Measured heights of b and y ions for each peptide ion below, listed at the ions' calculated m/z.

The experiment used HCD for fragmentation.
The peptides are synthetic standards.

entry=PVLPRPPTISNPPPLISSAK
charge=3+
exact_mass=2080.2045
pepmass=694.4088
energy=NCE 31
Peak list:
147.113[497] = y1; 197.128[999] = b2; 218.150[24] = y2; 282.187[76] = b5^2+; 305.182[104] = y3; 310.213[358] = b3; 330.713[16] = b6^2+; 379.240[22] = b7^2+
392.214[160] = y4; 406.747[245] = y8^2+; 455.274[529] = y9^2+; 505.298[105] = y5; 529.821[115] = b10^2+; 563.366[43] = b5; 635.369[51] = b12^2+; 715.435[184] = y7
759.930[17] = y15^2+; 812.488[540] = y8; 858.520[112] = b8; 886.507[466] = y17^2+; 909.540[542] = y9; 932.538[50] = b18^2+; 943.049[225] = y18^2+; 971.604[49] = b9
1023.583[7] = y10; 1058.636[206] = b10; 1110.615[64] = y11; 1172.679[380] = b11

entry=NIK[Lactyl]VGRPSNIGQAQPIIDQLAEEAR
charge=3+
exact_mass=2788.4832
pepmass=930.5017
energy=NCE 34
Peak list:
175.119[147] = y1; 228.134[73] = b2; 246.156[85] = y2; 375.199[56] = y3; 428.250[200] = b3; 504.241[38] = y4; 527.319[29] = b4; 575.278[81] = y5
576.330[18] = b10^2+; 604.841[15] = b11^2+; 627.838[80] = y11^2+; 668.870[26] = b12^2+; 688.362[42] = y6; 740.441[106] = b6; 816.421[204] = y7; 924.526[36] = b8
930.029[21] = b17^2+; 987.542[33] = b18^2+; 1038.569[76] = b9; 1044.532[293] = y9; 1132.093[110] = y21^2+; 1151.653[78] = b10; 1157.616[72] = y10; 1181.627[92] = y22^2+
1208.675[95] = b11; 1254.669[999] = y11; 1281.685[113] = y23^2+; 1336.733[61] = b12; 1382.727[55] = y12; 1407.770[69] = b13; 1453.765[43] = y13; 1535.829[156] = b14

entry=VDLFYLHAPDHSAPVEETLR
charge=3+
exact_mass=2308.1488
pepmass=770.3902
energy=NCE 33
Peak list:
175.119[263] = y1; 215.103[300] = b2; 288.203[62] = y2; 328.187[324] = b3; 389.251[73] = y3; 422.232[113] = y7^2+; 475.255[68] = b4; 518.293[117] = y4
569.796[124] = y10^2+; 627.310[24] = y11^2+; 638.318[55] = b5; 647.336[141] = y5; 654.822[49] = b11^2+; 675.836[209] = y12^2+; 711.355[305] = y13^2+; 733.857[24] = b13^2+
746.404[170] = y6; 751.403[24] = b6; 779.884[294] = y14^2+; 836.426[165] = y15^2+; 843.457[999] = y7; 888.461[62] = b7; 917.958[246] = y16^2+; 959.499[97] = b8
991.492[142] = y17^2+; 1001.526[332] = y9; 1105.547[33] = y19^2+; 1138.585[230] = y10; 1171.578[72] = b10; 1253.612[64] = y11; 1350.665[543] = y12; 1421.702[159] = y13

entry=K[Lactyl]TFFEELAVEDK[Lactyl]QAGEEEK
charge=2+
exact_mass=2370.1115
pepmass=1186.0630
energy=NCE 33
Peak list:
147.113[130] = y1; 276.155[190] = y2; 302.171[498] = b2; 449.239[826] = b3; 591.262[714] = y5; 596.308[137] = b4; 662.299[999] = y6; 790.358[339] = y7
990.474[606] = y8; 1105.501[426] = y9; 1234.543[553] = y10; 1266.625[279] = b10; 1333.612[512] = y11; 1404.649[562] = y12; 1517.733[247] = y13

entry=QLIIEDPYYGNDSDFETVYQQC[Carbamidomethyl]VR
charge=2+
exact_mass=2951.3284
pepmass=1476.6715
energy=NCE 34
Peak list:
175.119[230] = y1; 242.150[999] = b2; 274.187[57] = y2; 355.234[964] = b3; 434.218[191] = y3; 468.318[75] = b4; 562.277[248] = y4; 690.335[330] = y5
853.398[656] = y6; 952.467[203] = y7; 1053.515[275] = y8; 1182.557[170] = y9; 1329.626[273] = y10; 1444.653[66] = y11; 1531.685[171] = y12; 1646.712[77] = y13
1760.754[44] = y14; 1817.776[158] = y15; 1980.839[53] = y16

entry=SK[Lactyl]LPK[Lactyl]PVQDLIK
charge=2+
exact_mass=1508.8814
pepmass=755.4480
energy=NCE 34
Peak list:
147.113[200] = y1; 288.155[993] = b2; 401.239[341] = b3; 488.308[45] = y4; 555.332[321] = y9^2+; 611.874[59] = y10^2+; 616.366[102] = y5; 812.488[802] = y7
1012.604[78] = y8; 1109.656[999] = y9; 1222.741[160] = y10

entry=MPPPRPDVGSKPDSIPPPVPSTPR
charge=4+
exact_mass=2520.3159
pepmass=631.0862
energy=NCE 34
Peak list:
175.119[145] = y1; 229.101[128] = b2; 272.172[51] = y2; 279.156[175] = y5^2+; 326.153[66] = b3; 373.219[27] = y3; 377.216[43] = y7^2+; 425.743[566] = y8^2+
460.251[100] = y4; 474.269[471] = y9^2+; 557.304[999] = y5; 557.956[27] = b16^3+; 631.841[206] = y12^2+; 656.373[45] = y6; 687.845[24] = b13^2+; 753.425[452] = y7
787.903[65] = b15^2+; 791.387[38] = b7; 797.432[33] = y23^3+; 850.478[528] = y8; 947.531[434] = y9; 1031.543[46] = b20^2+; 1574.800[44] = b15

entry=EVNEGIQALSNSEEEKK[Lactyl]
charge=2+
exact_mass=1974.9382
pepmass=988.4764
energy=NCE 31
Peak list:
219.134[307] = y1; 229.118[249] = b2; 343.161[514] = b3; 347.229[534] = y2; 472.204[251] = b4; 476.271[165] = y3; 529.225[400] = b5; 603.796[34] = y10^2+
605.314[322] = y4; 642.309[303] = b6; 734.357[151] = y5; 770.368[72] = b7; 821.389[304] = y6; 841.405[163] = b8; 874.421[43] = y15^2+; 935.432[280] = y7
954.489[112] = b9; 1022.464[999] = y8; 1135.548[648] = y9; 1206.585[860] = y10; 1334.643[585] = y11; 1447.728[152] = y12; 1504.749[205] = y13; 1629.724[12] = b15

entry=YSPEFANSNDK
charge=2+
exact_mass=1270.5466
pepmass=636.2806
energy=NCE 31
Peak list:
147.113[531] = y1; 251.103[167] = b2; 262.140[212] = y2; 324.651[22] = y6^2+; 376.183[71] = y3; 463.215[274] = y4; 477.198[73] = b4; 511.233[999] = y9^2+
554.749[18] = y10^2+; 577.258[351] = y5; 648.295[348] = y6; 795.363[752] = y7; 924.406[208] = y8; 1021.458[555] = y9; 1108.491[99] = y10

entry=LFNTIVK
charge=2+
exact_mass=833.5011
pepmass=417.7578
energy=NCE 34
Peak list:
147.113[999] = y1; 246.181[101] = y2; 261.160[141] = b2; 359.265[41] = y3; 460.313[35] = y4; 476.250[151] = b4; 574.356[499] = y5; 721.424[116] = y6

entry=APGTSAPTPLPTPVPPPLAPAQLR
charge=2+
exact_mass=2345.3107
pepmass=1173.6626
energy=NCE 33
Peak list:
175.119[85] = y1; 327.166[33] = b4; 414.198[107] = b5; 485.235[83] = b6; 584.352[160] = y5; 655.389[54] = y6; 683.336[64] = b8; 727.430[53] = y14^2+
865.525[33] = y8; 893.473[97] = b10; 931.549[54] = y18^2+; 962.578[126] = y9; 1059.631[999] = y10; 1091.573[41] = b12; 1255.752[318] = y12; 1287.694[56] = b14
1356.800[44] = y13; 1453.853[684] = y14; 1663.989[331] = y16; 1862.090[156] = y18

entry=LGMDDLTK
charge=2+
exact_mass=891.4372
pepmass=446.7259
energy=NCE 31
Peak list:
147.113[244] = y1; 171.113[234] = b2; 248.160[177] = y2; 296.153[9] = y5^2+; 302.153[2] = b3; 361.245[221] = y3; 361.673[21] = y6^2+; 417.180[23] = b4
476.271[98] = y4; 532.207[28] = b5; 591.298[170] = y5; 645.291[8] = b6; 722.339[307] = y6; 779.360[999] = y7